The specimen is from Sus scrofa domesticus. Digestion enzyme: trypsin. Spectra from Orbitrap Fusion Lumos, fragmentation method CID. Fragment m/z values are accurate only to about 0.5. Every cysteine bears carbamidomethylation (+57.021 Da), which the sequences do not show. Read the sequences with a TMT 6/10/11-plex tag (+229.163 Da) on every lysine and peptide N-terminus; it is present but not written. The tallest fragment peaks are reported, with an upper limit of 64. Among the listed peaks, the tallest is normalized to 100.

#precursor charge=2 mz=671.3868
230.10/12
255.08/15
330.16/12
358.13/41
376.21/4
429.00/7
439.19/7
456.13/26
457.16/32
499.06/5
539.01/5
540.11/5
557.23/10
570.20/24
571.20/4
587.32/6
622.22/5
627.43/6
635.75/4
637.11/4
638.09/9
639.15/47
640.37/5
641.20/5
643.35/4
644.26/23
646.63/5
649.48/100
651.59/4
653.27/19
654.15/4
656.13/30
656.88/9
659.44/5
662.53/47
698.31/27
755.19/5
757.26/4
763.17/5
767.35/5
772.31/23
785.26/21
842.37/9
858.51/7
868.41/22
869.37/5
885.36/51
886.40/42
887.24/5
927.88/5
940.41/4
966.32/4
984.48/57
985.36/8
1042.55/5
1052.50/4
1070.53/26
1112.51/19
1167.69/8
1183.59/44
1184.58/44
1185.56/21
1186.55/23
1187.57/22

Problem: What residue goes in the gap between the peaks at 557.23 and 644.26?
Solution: The separation is 87.03, consistent with serine (S) at residue mass 87.03.

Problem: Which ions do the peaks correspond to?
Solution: 456.13 [y4], 557.23 [y5 +T], 644.26 [y6 +S], 772.31 [y7 +Q], 885.36 [y8 +L], 984.48 [y9 +V], 358.13 [b1 +Q], 457.16 [b2 +V], 570.20 [b3 +L], 698.31 [b4 +Q], 785.26 [b5 +S], 1070.53 [b8 +TPS], 1167.69 [b9 +P], 255.08 [y2-NH3], 755.19 [y7-NH3], 767.35 [b5-H2O], 868.41 [b6-H2O], 1052.50 [b8-H2O], 330.16 [a1], 858.51 [a6], 1042.55 [a8], 662.53 [prec-H2O++], 571.20 [b3 13C], 985.36 [y9 13C]

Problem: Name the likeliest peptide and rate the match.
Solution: QVLQSTPSPR (high, 99%)

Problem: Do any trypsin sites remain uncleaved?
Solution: The peptide contains none.

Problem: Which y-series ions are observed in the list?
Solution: y4, y5, y6, y7, y8 and y9.